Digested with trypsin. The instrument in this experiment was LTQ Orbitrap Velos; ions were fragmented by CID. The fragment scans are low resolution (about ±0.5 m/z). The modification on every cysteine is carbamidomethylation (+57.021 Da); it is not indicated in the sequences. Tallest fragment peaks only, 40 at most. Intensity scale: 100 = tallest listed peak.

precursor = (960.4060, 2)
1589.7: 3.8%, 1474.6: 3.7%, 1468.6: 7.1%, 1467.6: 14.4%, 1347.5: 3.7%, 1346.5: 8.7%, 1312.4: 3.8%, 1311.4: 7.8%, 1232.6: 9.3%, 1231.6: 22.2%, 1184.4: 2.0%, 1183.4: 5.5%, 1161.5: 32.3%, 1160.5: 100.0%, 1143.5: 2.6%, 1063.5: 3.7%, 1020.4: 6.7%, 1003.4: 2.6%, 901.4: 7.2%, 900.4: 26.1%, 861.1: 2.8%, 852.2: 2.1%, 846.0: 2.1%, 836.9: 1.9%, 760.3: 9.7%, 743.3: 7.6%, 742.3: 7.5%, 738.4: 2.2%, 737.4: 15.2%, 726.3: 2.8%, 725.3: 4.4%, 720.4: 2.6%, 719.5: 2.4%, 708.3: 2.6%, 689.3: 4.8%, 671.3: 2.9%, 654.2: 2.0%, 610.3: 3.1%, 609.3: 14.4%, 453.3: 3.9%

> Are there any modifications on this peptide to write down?
None to report.

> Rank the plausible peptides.
NDTDQDAPYYQRPSSY (secure)

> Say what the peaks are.
  1160.5 y9
  1161.5 y9 isotope
  900.4 y7
  1231.6 y10
  737.4 y6
  1467.6 b12
  609.3 y5
  760.3 b7
  1232.6 y10 isotope
  1346.5 y11
  1311.4 b11
  743.3 b7-NH3
  742.3 b7-H2O
  901.4 y7 isotope
  1468.6 b12 isotope
  1020.4 b9
  1183.4 b10
  689.3 b6
  453.3 y4
  1312.4 b11 isotope
  1589.7 y13
  1063.5 y8
  1347.5 y11 isotope
  1474.6 y12
  610.3 y5 isotope
  671.3 b6-H2O
  1003.4 b9-NH3
  720.4 y6-NH3
  1143.5 y9-NH3
  719.5 y6-H2O
  738.4 y6 isotope
  846.0 y14++
  1184.4 b10 isotope

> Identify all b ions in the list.
b6, b7, b9, b10, b11 and b12.

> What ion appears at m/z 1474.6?
It is y12 at m/z 1474.6: the last 12 residues (QDAPYYQRPSSY), charge 1+.

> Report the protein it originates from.
Interference hedgehog (ihog, Q9VM64), residues 791 to 806.

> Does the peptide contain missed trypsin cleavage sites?
The peptide contains none.